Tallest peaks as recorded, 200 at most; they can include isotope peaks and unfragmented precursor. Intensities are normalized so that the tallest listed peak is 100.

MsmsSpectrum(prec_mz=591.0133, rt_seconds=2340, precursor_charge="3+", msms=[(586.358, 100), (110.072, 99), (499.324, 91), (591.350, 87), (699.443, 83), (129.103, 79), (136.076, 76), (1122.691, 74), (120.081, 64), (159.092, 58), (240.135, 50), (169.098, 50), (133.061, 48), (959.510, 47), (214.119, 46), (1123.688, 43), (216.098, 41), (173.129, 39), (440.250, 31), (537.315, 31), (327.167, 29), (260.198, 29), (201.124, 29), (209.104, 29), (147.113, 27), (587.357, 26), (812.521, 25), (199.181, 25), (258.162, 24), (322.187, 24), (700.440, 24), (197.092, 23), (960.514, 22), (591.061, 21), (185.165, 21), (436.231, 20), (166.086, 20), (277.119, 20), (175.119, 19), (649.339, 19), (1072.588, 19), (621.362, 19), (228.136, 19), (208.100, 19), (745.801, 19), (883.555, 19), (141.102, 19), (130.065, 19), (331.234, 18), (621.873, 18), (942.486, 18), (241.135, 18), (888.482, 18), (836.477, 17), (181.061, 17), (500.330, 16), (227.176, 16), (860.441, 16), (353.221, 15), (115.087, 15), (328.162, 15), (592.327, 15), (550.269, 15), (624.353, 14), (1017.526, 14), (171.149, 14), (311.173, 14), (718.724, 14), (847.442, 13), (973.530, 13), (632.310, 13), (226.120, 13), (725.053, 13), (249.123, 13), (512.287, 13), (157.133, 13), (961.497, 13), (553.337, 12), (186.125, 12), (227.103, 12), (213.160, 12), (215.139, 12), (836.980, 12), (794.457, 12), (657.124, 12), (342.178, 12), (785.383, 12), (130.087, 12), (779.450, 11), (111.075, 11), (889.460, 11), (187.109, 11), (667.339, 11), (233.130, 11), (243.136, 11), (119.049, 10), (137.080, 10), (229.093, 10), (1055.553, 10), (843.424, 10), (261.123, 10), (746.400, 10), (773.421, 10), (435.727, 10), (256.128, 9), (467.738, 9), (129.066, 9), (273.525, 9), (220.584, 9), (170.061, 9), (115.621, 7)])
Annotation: Imm-H 110.072, Imm-H isotope 111.075, y(1)-H2O 129.103, y(1)-NH3 130.087, PA-CO internal 141.102, y(1) 147.113, PA internal 169.098, IS-CO internal 173.129, a(2) 186.125, b(2)-NH3 197.092, II-CO internal 199.181, IS internal 201.124, AH internal 209.104, b(2) 214.119, II internal 227.176, NL internal 228.136, NN internal 229.093, PAA internal 240.135, SPA internal 256.128, y(2) 260.198, PAAA internal 311.173, LAH internal 322.187, SPAA internal 327.167, b(3) 328.162, y(3) 331.234, NNL internal 342.178, PAAL internal 353.221, b(9)-H2O 2+ 435.727, b(9)-NH3 2+ 436.231, y(5) 499.324, y(5) isotope 500.330, b(5) 512.287, y(12)-NH3 2+ 553.337, y(6) 586.358, y(6) isotope 587.357, y(13)-H2O 2+ 621.362, y(13)-NH3 2+ 621.873, b(6)-NH3 632.310, b(6) 649.339, y(7) 699.443, y(7) isotope 700.440, b(7) 746.400, y(16) 2+ 779.450, y(8) 812.521, y(17) 2+ 836.477, y(17) 2+ isotope 836.980, y(9) 883.555, b(9) 888.482, b(10)-NH3 942.486, b(10) 959.510, b(10) isotope 960.514, b(11)-NH3 1055.553, b(11) 1072.588, y(12) 1122.691, y(12) isotope 1123.688
Putative peptide: VNNLAHPAAAIISPAALK
ID confidence: almost certain
Mods: none | Precursor error: +1.6 ppm | Share of listed intensity explained: 59% | Bond coverage: 14 of 17 | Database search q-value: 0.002

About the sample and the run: Protein digestion was performed with trypsin. Mass spectrometer: Q Exactive. Fragmentation method: HCD.